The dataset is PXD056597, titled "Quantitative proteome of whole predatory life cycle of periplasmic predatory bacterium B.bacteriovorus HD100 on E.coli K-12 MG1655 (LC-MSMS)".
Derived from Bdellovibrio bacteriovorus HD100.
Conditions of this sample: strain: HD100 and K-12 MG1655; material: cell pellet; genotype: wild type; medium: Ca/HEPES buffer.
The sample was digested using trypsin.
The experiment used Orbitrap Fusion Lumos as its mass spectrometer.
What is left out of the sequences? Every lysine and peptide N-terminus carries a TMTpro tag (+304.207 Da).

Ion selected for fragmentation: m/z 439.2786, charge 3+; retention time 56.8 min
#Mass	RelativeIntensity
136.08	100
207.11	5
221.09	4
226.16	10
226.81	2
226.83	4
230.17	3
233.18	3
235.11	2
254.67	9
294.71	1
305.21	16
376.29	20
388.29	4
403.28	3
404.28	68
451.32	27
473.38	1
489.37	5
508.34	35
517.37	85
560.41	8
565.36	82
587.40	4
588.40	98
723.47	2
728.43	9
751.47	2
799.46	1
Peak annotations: {"451.32": "y1 +K", "226.16": "y1++", "508.34": "y2 +G", "254.67": "y2++", "565.36": "y3 +G", "728.43": "y4 +Y", "799.46": "y5 +A", "404.28": "b1 +V", "517.37": "b2 +I", "588.40": "b3 +A", "751.47": "b4 +Y", "376.29": "a1", "489.37": "a2", "560.41": "a3", "723.47": "a4", "207.11": "internal AY-CO", "221.09": "internal YG", "235.11": "internal AY", "136.08": "Y immonium", "305.21": "cleaved tag"}
Putative IDs: {"VIAYGGK": 0.99}
Calculated monoisotopic mass: 1314.8157 Da | Precursor mass error: -1.3 ppm | Matched intensity: 96% | Protein's organism: Bdellovibrio bacteriovorus | Neutral mass: 1314.814 Da | Stretches of unproven order: none